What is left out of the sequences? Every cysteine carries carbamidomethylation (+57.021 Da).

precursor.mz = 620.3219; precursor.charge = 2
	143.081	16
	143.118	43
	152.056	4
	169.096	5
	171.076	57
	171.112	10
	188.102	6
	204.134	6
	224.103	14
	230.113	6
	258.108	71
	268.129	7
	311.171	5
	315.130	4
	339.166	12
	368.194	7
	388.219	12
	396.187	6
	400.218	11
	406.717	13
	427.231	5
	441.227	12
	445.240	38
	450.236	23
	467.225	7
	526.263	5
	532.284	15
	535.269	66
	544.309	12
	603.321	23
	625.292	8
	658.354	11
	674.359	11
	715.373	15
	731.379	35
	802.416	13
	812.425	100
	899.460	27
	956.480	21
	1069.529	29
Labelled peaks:
y2	204.134
y4	388.219
y5	445.240
y6	544.309
y7	658.354
y8	715.373
y9	812.425
y9²⁺	406.717
y10	899.460
y10²⁺	450.236
y11	956.480
y12	1069.529
y12²⁺	535.269
b2	171.112
y5-H2O	427.231
y10-H2O²⁺	441.227
y12-H2O²⁺	526.263
a2	143.118
internal-P(ox)G-CO	143.081
internal-P(ox)G	171.076
internal-P(ox)GS	258.108
internal-PGNV	368.194
Assignment: GLP(ox)GSPGNVGPSGK (highly likely)
PTMs: oxidation on P3
Theoretical neutral mass: 1238.6255 Da
Bonds covered: 10 of 13
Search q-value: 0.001
Protein match: Collagen alpha-2(I) chain (Col1a2, Q01149)
Position in protein: 457-470
Observed mass: 1238.629 Da

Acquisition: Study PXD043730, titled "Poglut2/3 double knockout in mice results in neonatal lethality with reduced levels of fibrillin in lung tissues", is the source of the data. Organism(s): Mus musculus. Digestion: trypsin. MS/MS on Q Exactive, fragmentation by HCD.